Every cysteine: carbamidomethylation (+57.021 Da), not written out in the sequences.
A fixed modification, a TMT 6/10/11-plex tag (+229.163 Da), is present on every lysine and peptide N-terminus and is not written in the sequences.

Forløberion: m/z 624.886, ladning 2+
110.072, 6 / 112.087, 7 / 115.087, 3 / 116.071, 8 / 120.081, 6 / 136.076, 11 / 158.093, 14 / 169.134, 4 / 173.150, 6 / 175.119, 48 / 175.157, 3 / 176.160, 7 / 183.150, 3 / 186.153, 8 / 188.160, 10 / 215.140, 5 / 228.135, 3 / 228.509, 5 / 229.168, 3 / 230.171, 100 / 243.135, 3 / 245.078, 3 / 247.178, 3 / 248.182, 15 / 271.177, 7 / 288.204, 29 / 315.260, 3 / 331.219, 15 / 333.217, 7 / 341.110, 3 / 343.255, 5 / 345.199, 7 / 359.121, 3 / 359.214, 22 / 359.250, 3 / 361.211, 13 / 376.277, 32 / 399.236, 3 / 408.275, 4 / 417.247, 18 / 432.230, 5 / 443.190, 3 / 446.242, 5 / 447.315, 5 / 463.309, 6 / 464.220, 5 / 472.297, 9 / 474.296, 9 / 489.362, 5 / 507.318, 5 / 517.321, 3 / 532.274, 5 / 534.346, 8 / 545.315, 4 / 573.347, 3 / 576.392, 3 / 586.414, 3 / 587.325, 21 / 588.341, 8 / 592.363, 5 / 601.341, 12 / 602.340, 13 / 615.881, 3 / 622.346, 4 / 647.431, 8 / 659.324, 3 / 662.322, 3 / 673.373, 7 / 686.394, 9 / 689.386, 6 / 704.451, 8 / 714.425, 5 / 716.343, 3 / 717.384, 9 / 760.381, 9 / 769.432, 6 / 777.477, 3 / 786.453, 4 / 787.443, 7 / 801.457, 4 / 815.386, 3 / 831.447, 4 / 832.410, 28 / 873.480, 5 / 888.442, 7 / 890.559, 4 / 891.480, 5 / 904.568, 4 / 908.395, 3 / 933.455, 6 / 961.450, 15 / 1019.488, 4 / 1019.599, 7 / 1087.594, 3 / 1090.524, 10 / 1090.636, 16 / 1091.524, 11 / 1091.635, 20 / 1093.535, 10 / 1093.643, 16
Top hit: DSLGALSK - 90%
Matched intensity: 24%; Order not fixed by the main ion series: none
Peak annotations:
376.277,y1
463.309,y2
576.392,y3
647.431,y4
704.451,y5
904.568,y7
345.199,b1
432.230,b2
545.315,b3
602.340,b4
673.373,b5
786.453,b6
359.250,y1-NH3
517.321,a3
615.881,precursor-H2O++
230.171,cleaved tag

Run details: organism=Saccharomyces cerevisiae. Sample details: strain: BY4743 (diploid); material: isolated nuclei. The digest was prepared with trypsin. Acquisition instrument: Q Exactive.